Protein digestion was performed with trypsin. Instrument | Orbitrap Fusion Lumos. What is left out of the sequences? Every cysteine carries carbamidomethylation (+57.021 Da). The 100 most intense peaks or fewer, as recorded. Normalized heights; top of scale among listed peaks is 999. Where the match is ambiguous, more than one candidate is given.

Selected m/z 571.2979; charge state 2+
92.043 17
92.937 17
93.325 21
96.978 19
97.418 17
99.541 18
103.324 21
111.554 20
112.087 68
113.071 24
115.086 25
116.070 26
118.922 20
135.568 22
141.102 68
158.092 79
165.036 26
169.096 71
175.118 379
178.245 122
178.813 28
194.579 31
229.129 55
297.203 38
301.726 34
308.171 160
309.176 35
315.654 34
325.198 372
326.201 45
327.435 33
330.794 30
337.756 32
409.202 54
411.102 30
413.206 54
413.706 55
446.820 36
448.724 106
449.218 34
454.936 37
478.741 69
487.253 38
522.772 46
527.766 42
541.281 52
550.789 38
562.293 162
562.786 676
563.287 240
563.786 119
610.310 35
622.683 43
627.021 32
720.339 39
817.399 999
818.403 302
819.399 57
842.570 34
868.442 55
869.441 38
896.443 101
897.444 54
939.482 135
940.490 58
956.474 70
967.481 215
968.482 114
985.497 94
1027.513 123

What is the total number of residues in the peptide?
Peptide length = 11 residues.

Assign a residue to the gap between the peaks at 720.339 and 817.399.
The spacing comes out at 97.060. That corresponds to proline (P), residue mass 97.053.

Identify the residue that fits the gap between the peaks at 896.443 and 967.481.
Gap 71.038: alanine (A), residue mass 71.037.

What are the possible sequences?
PARPGMSQAAR, 99%

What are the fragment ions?
ion	m/z
y1	175.12
y7	720.34
y8	817.40
y8(2+)	409.20
y9(2+)	487.25
y10(2+)	522.77
b2	169.10
b3	325.20
b6	610.31
b8(2+)	413.21
b9	896.44
b9(2+)	448.72
b10	967.48
y1-NH3	158.09
y2-NH3	229.13
y9-NH3	956.47
y9-NH3(2+)	478.74
y10-NH3	1027.51
b3-NH3	308.17
a2	141.10
a3	297.20
a9	868.44
a10	939.48
parent-H2O(2+)	562.29
parent-NH3(2+)	562.79
imm R-NH3	112.09
b3-NH3 isotope	309.18
b3 isotope	326.20
b8(2+) isotope	413.71
parent-NH3(2+) isotope	563.29
parent-NH3(2+) 2nd isotope	563.79
y8 isotope	818.40
y8 2nd isotope	819.40
a9 isotope	869.44
b9 isotope	897.44
a10 isotope	940.49
b10 isotope	968.48